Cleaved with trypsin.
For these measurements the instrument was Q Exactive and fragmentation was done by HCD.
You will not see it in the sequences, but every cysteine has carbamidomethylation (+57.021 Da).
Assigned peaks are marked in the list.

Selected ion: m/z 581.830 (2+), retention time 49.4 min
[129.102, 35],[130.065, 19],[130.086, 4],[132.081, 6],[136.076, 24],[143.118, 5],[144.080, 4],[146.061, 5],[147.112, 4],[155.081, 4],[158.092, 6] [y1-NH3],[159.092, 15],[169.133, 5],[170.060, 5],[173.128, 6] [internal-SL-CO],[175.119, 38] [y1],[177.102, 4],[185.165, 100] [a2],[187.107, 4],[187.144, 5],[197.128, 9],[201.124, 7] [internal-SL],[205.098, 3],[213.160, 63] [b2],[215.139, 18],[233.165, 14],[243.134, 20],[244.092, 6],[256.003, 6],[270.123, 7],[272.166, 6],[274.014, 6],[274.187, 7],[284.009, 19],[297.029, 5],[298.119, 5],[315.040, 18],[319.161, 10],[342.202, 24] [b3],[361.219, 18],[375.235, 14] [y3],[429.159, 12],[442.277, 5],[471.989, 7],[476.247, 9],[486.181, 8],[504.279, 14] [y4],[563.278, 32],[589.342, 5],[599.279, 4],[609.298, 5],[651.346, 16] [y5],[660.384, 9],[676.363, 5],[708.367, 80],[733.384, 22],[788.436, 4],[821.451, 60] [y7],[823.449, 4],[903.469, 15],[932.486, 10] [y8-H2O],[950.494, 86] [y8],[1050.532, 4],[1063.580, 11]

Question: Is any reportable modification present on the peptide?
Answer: Negative.

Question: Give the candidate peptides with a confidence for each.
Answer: {"LVEVAFESLR": 0.99}

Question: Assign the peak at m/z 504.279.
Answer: It is y4 at m/z 504.279: the last 4 residues (ESLR), charge 1+.